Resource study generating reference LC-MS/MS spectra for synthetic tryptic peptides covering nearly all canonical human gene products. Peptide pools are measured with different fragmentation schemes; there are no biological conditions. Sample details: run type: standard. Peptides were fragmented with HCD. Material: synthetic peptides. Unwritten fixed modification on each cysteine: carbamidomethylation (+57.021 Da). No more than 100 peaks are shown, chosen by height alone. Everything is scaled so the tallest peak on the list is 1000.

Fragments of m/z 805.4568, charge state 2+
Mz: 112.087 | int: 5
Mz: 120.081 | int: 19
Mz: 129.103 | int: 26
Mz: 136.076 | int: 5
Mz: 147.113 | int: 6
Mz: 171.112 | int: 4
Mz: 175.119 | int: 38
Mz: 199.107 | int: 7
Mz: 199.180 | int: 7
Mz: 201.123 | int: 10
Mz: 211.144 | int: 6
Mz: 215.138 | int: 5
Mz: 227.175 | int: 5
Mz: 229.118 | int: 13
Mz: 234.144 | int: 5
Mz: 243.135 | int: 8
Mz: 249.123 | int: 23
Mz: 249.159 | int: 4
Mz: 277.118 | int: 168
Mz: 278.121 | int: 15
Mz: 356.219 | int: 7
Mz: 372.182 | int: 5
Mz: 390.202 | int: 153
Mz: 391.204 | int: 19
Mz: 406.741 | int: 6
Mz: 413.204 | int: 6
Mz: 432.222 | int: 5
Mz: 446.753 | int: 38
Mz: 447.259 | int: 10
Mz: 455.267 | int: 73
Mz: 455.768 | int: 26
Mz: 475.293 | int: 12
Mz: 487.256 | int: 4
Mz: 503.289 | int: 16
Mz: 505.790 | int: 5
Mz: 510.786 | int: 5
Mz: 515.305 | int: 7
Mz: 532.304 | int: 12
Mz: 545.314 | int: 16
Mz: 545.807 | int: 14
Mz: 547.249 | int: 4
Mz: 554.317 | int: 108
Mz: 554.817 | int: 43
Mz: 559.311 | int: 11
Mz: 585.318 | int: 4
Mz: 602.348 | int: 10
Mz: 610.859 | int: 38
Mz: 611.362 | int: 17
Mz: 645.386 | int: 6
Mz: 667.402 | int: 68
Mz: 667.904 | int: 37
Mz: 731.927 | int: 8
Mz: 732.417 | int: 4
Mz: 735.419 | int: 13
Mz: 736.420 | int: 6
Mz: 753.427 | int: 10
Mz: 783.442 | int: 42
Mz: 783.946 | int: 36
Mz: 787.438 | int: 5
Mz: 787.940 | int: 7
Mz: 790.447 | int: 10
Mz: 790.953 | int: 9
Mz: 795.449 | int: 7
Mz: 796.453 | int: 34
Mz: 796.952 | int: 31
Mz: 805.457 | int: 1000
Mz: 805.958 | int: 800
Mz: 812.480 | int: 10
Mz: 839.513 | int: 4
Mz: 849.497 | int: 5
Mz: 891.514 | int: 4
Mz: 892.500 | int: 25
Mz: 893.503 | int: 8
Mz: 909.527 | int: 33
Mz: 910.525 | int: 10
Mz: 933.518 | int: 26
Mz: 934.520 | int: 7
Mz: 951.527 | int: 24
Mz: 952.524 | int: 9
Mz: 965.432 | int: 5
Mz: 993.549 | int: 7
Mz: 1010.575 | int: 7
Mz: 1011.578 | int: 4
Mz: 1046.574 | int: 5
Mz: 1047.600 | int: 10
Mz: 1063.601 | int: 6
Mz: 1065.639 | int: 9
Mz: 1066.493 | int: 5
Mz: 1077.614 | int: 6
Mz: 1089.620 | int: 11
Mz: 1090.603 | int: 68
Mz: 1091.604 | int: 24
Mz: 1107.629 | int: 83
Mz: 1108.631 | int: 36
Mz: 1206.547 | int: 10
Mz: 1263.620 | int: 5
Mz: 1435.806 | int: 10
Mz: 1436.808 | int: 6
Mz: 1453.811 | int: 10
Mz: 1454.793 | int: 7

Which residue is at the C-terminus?
R, that is, arginine.

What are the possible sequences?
{"FELLPTPPLSPSRR": "99%"}

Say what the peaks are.
| m/z | ion |
|---|---|
| 112.087 | immonium R-NH3 |
| 120.081 | immonium F |
| 171.112 | internal PT-CO |
| 175.119 | y1 |
| 199.107 | internal PT |
| 199.180 | internal LL-CO |
| 201.123 | internal LS |
| 211.144 | internal LP |
| 215.138 | internal EL-CO |
| 227.175 | internal LL |
| 243.135 | internal EL |
| 249.123 | a2 |
| 277.118 | b2 |
| 278.121 | b2+i |
| 356.219 | internal ELL |
| 390.202 | b3 |
| 391.204 | b3+i |
| 406.741 | y7(2+) |
| 446.753 | y8-NH3(2+) |
| 447.259 | y8-NH3(2+)+i |
| 455.267 | y8(2+) |
| 455.768 | y8(2+)+i |
| 475.293 | a4 |
| 503.289 | b4 |
| 505.790 | y9(2+) |
| 515.305 | y4 |
| 545.314 | y10-H2O(2+) |
| 545.807 | y10-NH3(2+) |
| 554.317 | y10(2+) |
| 554.817 | y10(2+)+i |
| 610.859 | y11(2+) |
| 611.362 | y11(2+)+i |
| 667.402 | y12(2+) |
| 667.904 | y12(2+)+i |
| 731.927 | y13(2+) |
| 795.449 | y7-NH3 |
| 796.453 | parent-H2O(2+) |
| 796.952 | parent-H2O(2+)+i |
| 805.457 | parent(2+) |
| 805.958 | parent(2+)+i |
| 812.480 | y7 |
| 891.514 | y8-H2O |
| 892.500 | y8-NH3 |
| 893.503 | y8-NH3+i |
| 909.527 | y8 |
| 910.525 | y8+i |
| 993.549 | y9-NH3 |
| 1010.575 | y9 |
| 1011.578 | y9+i |
| 1089.620 | y10-H2O |
| 1090.603 | y10-NH3 |
| 1091.604 | y10-NH3+i |
| 1107.629 | y10 |
| 1108.631 | y10+i |
| 1435.806 | b13 |
| 1436.808 | b13+i |

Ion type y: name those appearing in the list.
y1, y4, y7, y8, y9, y10, y11, y12 and y13.